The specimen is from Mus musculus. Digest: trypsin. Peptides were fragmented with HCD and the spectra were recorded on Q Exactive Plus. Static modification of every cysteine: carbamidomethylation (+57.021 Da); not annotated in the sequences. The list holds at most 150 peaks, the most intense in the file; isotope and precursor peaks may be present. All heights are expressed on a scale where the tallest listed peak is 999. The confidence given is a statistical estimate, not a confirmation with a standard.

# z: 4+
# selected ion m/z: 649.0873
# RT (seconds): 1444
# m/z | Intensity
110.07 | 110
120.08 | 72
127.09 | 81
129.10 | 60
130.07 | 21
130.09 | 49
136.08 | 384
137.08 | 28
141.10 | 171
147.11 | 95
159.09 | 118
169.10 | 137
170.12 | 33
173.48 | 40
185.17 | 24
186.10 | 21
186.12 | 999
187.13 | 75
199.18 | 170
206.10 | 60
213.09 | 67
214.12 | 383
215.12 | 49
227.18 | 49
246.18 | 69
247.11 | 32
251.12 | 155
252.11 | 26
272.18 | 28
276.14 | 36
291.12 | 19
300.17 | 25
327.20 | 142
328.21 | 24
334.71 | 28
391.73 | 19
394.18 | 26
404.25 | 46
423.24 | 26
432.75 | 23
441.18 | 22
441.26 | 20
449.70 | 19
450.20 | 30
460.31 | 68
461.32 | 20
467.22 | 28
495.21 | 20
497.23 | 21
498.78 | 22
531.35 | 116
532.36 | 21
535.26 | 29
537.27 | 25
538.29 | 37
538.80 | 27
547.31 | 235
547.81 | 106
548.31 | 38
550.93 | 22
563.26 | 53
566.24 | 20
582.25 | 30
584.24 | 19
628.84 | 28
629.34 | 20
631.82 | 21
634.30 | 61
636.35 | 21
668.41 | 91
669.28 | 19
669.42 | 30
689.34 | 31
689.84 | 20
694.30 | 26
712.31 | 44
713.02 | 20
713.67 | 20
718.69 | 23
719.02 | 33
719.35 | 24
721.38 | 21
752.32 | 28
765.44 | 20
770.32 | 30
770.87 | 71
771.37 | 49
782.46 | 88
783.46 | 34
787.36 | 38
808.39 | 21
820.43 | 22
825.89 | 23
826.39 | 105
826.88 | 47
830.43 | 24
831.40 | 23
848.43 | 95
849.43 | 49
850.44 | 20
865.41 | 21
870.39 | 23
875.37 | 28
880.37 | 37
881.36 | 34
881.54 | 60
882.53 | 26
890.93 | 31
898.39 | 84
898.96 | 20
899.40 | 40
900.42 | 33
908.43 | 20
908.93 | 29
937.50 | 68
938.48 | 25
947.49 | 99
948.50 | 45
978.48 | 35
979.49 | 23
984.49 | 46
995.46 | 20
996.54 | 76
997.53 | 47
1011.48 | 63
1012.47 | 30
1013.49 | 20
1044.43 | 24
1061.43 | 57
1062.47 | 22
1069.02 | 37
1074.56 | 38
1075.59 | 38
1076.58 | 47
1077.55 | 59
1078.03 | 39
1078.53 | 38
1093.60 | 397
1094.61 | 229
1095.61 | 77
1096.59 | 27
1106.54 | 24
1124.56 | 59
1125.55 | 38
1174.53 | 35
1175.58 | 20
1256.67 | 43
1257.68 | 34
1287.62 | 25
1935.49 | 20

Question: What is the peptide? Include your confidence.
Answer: NVIIWGNHSSTQYPDVNHAK[+86.0368]VK (0.90)

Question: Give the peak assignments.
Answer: 147.11 y1; 246.18 y2; 460.31 y3; 531.35 y4; 668.41 y5; 334.71 y5²⁺; 782.46 y6; 391.73 y6²⁺; 441.26 y7²⁺; 498.78 y8²⁺; 1093.60 y9; 547.31 y9²⁺; 1256.67 y10; 628.84 y10²⁺; 830.43 y14²⁺; 898.96 y15²⁺; 984.49 y17²⁺; 718.69 y18³⁺; 214.12 b2; 327.20 b3; 129.10 y1-H2O; 130.09 y1-NH3; 765.44 y6-NH3; 432.75 y7-NH3²⁺; 1075.59 y9-H2O; 1076.58 y9-NH3; 1069.02 y18-NH3²⁺; 186.12 a2; 199.18 internal II-CO; 213.09 internal PD; 227.18 internal II; 252.11 internal NH; 272.18 internal IW-CO; 300.17 internal IW; 423.24 internal HAK[+86.0368]; 495.21 internal WGNH; 563.26 internal PDVNH; 634.30 internal PDVNHA; 110.07 imm(H); 136.08 imm(Y); 159.09 imm(W); 137.08 imm(Y) M+1; 187.13 a2 M+1; 215.12 b2 M+1; 328.21 b3 M+1; 461.32 y3 M+1; 532.36 y4 M+1; 547.81 y9²⁺ M+1; 548.31 y9²⁺ M+2; 629.34 y10²⁺ M+1; 669.42 y5 M+1; 719.02 y18³⁺ M+1; 719.35 y18³⁺ M+2; 783.46 y6 M+1; 1094.61 y9 M+1; 1095.61 y9 M+2; 1257.68 y10 M+1

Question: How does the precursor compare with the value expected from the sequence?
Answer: By calculation the m/z is 649.0844, which means an error of +4.5 ppm.

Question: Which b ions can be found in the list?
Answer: b2 and b3.

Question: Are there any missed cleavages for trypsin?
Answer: There are none.